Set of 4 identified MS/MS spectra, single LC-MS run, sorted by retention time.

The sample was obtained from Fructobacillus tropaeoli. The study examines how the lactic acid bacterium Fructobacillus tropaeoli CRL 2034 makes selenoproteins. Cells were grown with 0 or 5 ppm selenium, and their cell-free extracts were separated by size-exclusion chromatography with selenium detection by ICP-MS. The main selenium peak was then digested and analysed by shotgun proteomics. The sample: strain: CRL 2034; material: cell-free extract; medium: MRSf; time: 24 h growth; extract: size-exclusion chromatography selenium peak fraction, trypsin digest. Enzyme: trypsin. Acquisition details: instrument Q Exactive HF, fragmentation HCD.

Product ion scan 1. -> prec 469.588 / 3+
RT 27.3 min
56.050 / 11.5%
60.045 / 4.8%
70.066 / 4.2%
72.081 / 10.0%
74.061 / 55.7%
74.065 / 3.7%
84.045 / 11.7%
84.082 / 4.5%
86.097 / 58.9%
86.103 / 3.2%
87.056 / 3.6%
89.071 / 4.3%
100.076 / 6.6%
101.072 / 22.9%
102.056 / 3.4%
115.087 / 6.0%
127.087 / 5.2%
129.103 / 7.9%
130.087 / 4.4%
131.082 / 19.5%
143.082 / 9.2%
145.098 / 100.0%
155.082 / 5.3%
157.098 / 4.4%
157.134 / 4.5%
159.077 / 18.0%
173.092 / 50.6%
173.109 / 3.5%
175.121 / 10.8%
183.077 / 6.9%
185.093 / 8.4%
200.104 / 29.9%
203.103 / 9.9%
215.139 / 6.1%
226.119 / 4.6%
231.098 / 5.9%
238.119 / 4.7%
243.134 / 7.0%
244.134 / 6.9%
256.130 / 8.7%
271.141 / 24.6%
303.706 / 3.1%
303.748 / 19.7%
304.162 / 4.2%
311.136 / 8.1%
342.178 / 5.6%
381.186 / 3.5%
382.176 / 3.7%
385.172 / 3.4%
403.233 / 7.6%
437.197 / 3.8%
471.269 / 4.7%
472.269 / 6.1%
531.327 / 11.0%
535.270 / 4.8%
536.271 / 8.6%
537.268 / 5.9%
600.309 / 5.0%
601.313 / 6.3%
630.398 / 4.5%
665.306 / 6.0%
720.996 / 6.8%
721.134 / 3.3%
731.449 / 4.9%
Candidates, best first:
- TAATTETTVKVER (99%)
Protein: Large ribosomal subunit protein bL20 (rplT, A0A3F3H048)
Position in protein: 127-139
Precursor neutral mass: 1405.742 Da
Residues the ladder does not order: T1-A2, T4-T7
Peak labels:
56.050 / 11.5% [n/a]
60.045 / 4.8% [n/a]
70.066 / 4.2% [n/a]
72.081 / 10.0% [imm V]
74.061 / 55.7% [a1]
74.065 / 3.7% [n/a]
84.045 / 11.7% [imm E-18]
84.082 / 4.5% [imm K-17]
86.097 / 58.9% [n/a]
86.103 / 3.2% [n/a]
87.056 / 3.6% [n/a]
89.071 / 4.3% [n/a]
100.076 / 6.6% [n/a]
101.072 / 22.9% [n/a]
102.056 / 3.4% [imm E]
115.087 / 6.0% [n/a]
127.087 / 5.2% [n/a]
129.103 / 7.9% [n/a]
130.087 / 4.4% [n/a]
131.082 / 19.5% [n/a]
143.082 / 9.2% [n/a]
145.098 / 100.0% [a2]
155.082 / 5.3% [b2-18]
157.098 / 4.4% [n/a]
157.134 / 4.5% [n/a]
159.077 / 18.0% [n/a]
173.092 / 50.6% [b2]
173.109 / 3.5% [n/a]
175.121 / 10.8% [y1]
183.077 / 6.9% [n/a]
185.093 / 8.4% [n/a]
200.104 / 29.9% [n/a]
203.103 / 9.9% [n/a]
215.139 / 6.1% [n/a]
226.119 / 4.6% [b3-18]
231.098 / 5.9% [n/a]
238.119 / 4.7% [n/a]
243.134 / 7.0% [n/a]
244.134 / 6.9% [b3]
256.130 / 8.7% [n/a]
271.141 / 24.6% [n/a]
303.706 / 3.1% [n/a]
303.748 / 19.7% [n/a]
304.162 / 4.2% [y2]
311.136 / 8.1% [n/a]
342.178 / 5.6% [n/a]
381.186 / 3.5% [n/a]
382.176 / 3.7% [n/a]
385.172 / 3.4% [n/a]
403.233 / 7.6% [y3]
437.197 / 3.8% [n/a]
471.269 / 4.7% [n/a]
472.269 / 6.1% [y8-18^2+]
531.327 / 11.0% [y4]
535.270 / 4.8% [n/a]
536.271 / 8.6% [n/a]
537.268 / 5.9% [n/a]
600.309 / 5.0% [n/a]
601.313 / 6.3% [n/a]
630.398 / 4.5% [y5]
665.306 / 6.0% [n/a]
720.996 / 6.8% [n/a]
721.134 / 3.3% [n/a]
731.449 / 4.9% [y6]

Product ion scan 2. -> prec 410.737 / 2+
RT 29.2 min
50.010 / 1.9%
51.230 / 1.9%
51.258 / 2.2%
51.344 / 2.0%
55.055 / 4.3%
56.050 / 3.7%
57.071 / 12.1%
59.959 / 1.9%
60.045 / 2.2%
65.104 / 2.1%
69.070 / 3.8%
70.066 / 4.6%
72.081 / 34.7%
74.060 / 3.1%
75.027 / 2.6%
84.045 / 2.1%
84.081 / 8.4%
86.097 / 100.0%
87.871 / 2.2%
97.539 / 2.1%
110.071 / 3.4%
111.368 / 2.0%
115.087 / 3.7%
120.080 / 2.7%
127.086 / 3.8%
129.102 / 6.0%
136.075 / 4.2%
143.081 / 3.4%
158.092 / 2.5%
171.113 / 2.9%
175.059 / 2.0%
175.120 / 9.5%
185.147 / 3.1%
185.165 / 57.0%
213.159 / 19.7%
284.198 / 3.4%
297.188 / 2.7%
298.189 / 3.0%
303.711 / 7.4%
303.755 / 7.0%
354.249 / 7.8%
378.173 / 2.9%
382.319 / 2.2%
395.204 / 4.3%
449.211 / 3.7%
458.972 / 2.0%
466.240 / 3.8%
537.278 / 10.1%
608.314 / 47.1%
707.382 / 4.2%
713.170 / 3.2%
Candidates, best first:
- IVAAAGYR (99%)
Protein: Dephospho-CoA kinase (coaE, A0ABM9MZ83)
Position in protein: 20-27
Precursor neutral mass: 819.459 Da
Residues the ladder does not order: G6-Y7
Peak labels:
50.010 / 1.9% [n/a]
51.230 / 1.9% [n/a]
51.258 / 2.2% [n/a]
51.344 / 2.0% [n/a]
55.055 / 4.3% [n/a]
56.050 / 3.7% [n/a]
57.071 / 12.1% [n/a]
59.959 / 1.9% [n/a]
60.045 / 2.2% [n/a]
65.104 / 2.1% [n/a]
69.070 / 3.8% [n/a]
70.066 / 4.6% [n/a]
72.081 / 34.7% [imm V]
74.060 / 3.1% [n/a]
75.027 / 2.6% [n/a]
84.045 / 2.1% [n/a]
84.081 / 8.4% [n/a]
86.097 / 100.0% [imm L/I]
87.871 / 2.2% [n/a]
97.539 / 2.1% [n/a]
110.071 / 3.4% [n/a]
111.368 / 2.0% [n/a]
115.087 / 3.7% [AA-28 internal]
120.080 / 2.7% [n/a]
127.086 / 3.8% [n/a]
129.102 / 6.0% [n/a]
136.075 / 4.2% [imm Y]
143.081 / 3.4% [AA internal]
158.092 / 2.5% [y1-17]
171.113 / 2.9% [VA internal]
175.059 / 2.0% [n/a]
175.120 / 9.5% [y1]
185.147 / 3.1% [n/a]
185.165 / 57.0% [a2]
213.159 / 19.7% [b2]
284.198 / 3.4% [b3]
297.188 / 2.7% [n/a]
298.189 / 3.0% [n/a]
303.711 / 7.4% [n/a]
303.755 / 7.0% [n/a]
354.249 / 7.8% [n/a]
378.173 / 2.9% [y3-17]
382.319 / 2.2% [n/a]
395.204 / 4.3% [y3]
449.211 / 3.7% [y4-17]
458.972 / 2.0% [n/a]
466.240 / 3.8% [y4]
537.278 / 10.1% [y5]
608.314 / 47.1% [y6]
707.382 / 4.2% [y7]
713.170 / 3.2% [n/a]

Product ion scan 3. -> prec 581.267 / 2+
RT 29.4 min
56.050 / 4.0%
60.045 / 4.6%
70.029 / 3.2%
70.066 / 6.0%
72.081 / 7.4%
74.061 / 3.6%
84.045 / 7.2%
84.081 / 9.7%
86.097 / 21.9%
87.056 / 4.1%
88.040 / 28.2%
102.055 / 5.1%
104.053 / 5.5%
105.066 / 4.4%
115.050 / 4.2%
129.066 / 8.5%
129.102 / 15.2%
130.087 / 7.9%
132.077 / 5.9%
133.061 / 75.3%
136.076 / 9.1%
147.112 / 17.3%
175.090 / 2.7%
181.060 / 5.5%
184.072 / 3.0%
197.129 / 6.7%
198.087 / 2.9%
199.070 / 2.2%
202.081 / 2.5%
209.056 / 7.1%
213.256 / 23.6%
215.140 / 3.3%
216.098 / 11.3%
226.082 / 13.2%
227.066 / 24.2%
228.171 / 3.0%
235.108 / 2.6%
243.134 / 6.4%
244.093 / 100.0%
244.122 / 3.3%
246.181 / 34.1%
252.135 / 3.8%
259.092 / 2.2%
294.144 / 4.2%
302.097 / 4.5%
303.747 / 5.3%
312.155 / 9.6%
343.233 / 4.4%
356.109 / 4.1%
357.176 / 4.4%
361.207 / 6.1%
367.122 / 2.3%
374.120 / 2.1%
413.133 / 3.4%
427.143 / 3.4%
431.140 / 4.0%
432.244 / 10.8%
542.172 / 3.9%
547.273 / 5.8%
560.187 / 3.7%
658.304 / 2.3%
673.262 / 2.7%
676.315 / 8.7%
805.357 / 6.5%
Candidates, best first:
- DQIEEDADVK (99%)
Protein: UDP-N-acetylmuramoylalanine--D-glutamate ligase (murD, A0ABM9MP43)
Position in protein: 40-49
Precursor neutral mass: 1160.519 Da
Residues the ladder does not order: D1-Q2
Peak labels:
56.050 / 4.0% [n/a]
60.045 / 4.6% [n/a]
70.029 / 3.2% [n/a]
70.066 / 6.0% [n/a]
72.081 / 7.4% [imm V]
74.061 / 3.6% [n/a]
84.045 / 7.2% [imm E-18]
84.081 / 9.7% [imm K-17]
86.097 / 21.9% [imm L/I]
87.056 / 4.1% [n/a]
88.040 / 28.2% [a1]
102.055 / 5.1% [imm E]
104.053 / 5.5% [n/a]
105.066 / 4.4% [n/a]
115.050 / 4.2% [n/a]
129.066 / 8.5% [n/a]
129.102 / 15.2% [y1-18]
130.087 / 7.9% [y1-17]
132.077 / 5.9% [n/a]
133.061 / 75.3% [n/a]
136.076 / 9.1% [n/a]
147.112 / 17.3% [y1]
175.090 / 2.7% [n/a]
181.060 / 5.5% [n/a]
184.072 / 3.0% [n/a]
197.129 / 6.7% [n/a]
198.087 / 2.9% [n/a]
199.070 / 2.2% [n/a]
202.081 / 2.5% [n/a]
209.056 / 7.1% [n/a]
213.256 / 23.6% [n/a]
215.140 / 3.3% [IE-28 internal]
216.098 / 11.3% [a2]
226.082 / 13.2% [b2-18]
227.066 / 24.2% [b2-17]
228.171 / 3.0% [y2-18]
235.108 / 2.6% [n/a]
243.134 / 6.4% [IE internal]
244.093 / 100.0% [b2]
244.122 / 3.3% [n/a]
246.181 / 34.1% [y2]
252.135 / 3.8% [n/a]
259.092 / 2.2% [EE internal]
294.144 / 4.2% [n/a]
302.097 / 4.5% [DAD internal]
303.747 / 5.3% [n/a]
312.155 / 9.6% [n/a]
343.233 / 4.4% [n/a]
356.109 / 4.1% [EED-18 internal]
357.176 / 4.4% [b3]
361.207 / 6.1% [y3]
367.122 / 2.3% [n/a]
374.120 / 2.1% [EED internal]
413.133 / 3.4% [n/a]
427.143 / 3.4% [n/a]
431.140 / 4.0% [EDAD internal]
432.244 / 10.8% [y4]
542.172 / 3.9% [n/a]
547.273 / 5.8% [y5]
560.187 / 3.7% [n/a]
658.304 / 2.3% [y6-18]
673.262 / 2.7% [n/a]
676.315 / 8.7% [y6]
805.357 / 6.5% [y7]

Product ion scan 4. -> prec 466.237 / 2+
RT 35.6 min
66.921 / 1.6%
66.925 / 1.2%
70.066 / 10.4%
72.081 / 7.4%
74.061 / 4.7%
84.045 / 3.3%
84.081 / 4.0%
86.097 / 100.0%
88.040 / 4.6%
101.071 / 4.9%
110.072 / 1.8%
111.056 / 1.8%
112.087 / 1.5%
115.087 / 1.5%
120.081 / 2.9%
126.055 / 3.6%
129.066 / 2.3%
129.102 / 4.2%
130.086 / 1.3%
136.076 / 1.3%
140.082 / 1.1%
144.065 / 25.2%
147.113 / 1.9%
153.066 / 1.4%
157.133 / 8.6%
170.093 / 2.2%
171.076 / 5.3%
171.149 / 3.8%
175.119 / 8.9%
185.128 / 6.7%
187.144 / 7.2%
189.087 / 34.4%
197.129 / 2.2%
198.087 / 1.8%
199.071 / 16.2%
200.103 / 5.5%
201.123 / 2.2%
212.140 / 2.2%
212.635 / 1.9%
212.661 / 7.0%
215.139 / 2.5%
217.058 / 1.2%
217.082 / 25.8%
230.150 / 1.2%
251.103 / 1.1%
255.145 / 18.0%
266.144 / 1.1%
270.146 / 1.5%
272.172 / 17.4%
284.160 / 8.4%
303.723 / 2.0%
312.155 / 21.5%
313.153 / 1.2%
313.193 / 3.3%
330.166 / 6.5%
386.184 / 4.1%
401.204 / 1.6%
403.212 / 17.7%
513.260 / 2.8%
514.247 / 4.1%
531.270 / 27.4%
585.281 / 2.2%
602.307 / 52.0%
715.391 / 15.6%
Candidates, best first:
- DTLAQMPR (99%)
Protein: P-type Ca(2+) transporter (pacL, A0A3F3H4F5)
Position in protein: 410-417
Precursor neutral mass: 930.459 Da
Residues the ladder does not order: D1-T2
Peak labels:
66.921 / 1.6% [n/a]
66.925 / 1.2% [n/a]
70.066 / 10.4% [imm P]
72.081 / 7.4% [n/a]
74.061 / 4.7% [imm T]
84.045 / 3.3% [imm Q-17]
84.081 / 4.0% [n/a]
86.097 / 100.0% [imm L/I]
88.040 / 4.6% [a1]
101.071 / 4.9% [imm Q]
110.072 / 1.8% [n/a]
111.056 / 1.8% [n/a]
112.087 / 1.5% [imm R-17]
115.087 / 1.5% [n/a]
120.081 / 2.9% [n/a]
126.055 / 3.6% [n/a]
129.066 / 2.3% [n/a]
129.102 / 4.2% [n/a]
130.086 / 1.3% [n/a]
136.076 / 1.3% [n/a]
140.082 / 1.1% [n/a]
144.065 / 25.2% [n/a]
147.113 / 1.9% [n/a]
153.066 / 1.4% [n/a]
157.133 / 8.6% [LA-28 internal]
170.093 / 2.2% [n/a]
171.076 / 5.3% [n/a]
171.149 / 3.8% [n/a]
175.119 / 8.9% [y1]
185.128 / 6.7% [LA internal]
187.144 / 7.2% [TL-28 internal]
189.087 / 34.4% [a2]
197.129 / 2.2% [TL-18 internal]
198.087 / 1.8% [n/a]
199.071 / 16.2% [b2-18]
200.103 / 5.5% [AQ internal]
201.123 / 2.2% [n/a]
212.140 / 2.2% [n/a]
212.635 / 1.9% [n/a]
212.661 / 7.0% [n/a]
215.139 / 2.5% [TL internal]
217.058 / 1.2% [n/a]
217.082 / 25.8% [b2]
230.150 / 1.2% [n/a]
251.103 / 1.1% [n/a]
255.145 / 18.0% [y2-17]
266.144 / 1.1% [n/a]
270.146 / 1.5% [n/a]
272.172 / 17.4% [y2]
284.160 / 8.4% [n/a]
303.723 / 2.0% [n/a]
312.155 / 21.5% [b3-18]
313.153 / 1.2% [n/a]
313.193 / 3.3% [n/a]
330.166 / 6.5% [b3]
386.184 / 4.1% [y3-17]
401.204 / 1.6% [b4]
403.212 / 17.7% [y3]
513.260 / 2.8% [y4-18]
514.247 / 4.1% [y4-17]
531.270 / 27.4% [y4]
585.281 / 2.2% [y5-17]
602.307 / 52.0% [y5]
715.391 / 15.6% [y6]